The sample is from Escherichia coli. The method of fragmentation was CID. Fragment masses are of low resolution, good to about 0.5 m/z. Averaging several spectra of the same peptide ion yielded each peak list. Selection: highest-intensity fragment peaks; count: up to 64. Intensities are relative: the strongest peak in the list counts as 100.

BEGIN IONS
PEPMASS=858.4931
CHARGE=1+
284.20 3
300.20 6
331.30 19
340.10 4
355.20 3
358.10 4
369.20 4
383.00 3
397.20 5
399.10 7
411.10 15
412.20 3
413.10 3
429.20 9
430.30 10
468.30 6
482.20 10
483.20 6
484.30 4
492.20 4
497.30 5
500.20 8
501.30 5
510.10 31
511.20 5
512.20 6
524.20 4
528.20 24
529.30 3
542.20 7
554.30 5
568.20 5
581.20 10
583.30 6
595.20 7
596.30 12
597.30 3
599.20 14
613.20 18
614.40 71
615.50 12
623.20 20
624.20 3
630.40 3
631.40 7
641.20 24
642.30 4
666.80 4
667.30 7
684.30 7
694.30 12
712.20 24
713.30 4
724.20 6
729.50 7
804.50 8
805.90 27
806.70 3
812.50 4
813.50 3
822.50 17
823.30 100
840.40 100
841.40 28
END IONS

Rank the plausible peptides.
  EDLAVLAK | 0.99

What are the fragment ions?
331.30 -> y3, 411.10 -> b4-H2O, 412.20 -> b4-H2O 13C, 429.20 -> b4, 430.30 -> y4, 510.10 -> b5-H2O, 511.20 -> b5-H2O 13C, 528.20 -> b5, 529.30 -> b5 13C, 614.40 -> y6, 615.50 -> y6 13C, 641.20 -> b6, 642.30 -> b6 13C, 694.30 -> b7-H2O, 840.40 -> precursor-H2O

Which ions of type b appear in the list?
b4, b5 and b6.

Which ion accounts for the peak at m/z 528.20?
m/z 528.20 corresponds to b5, i.e. the first 5 residues (EDLAV), charge 1+.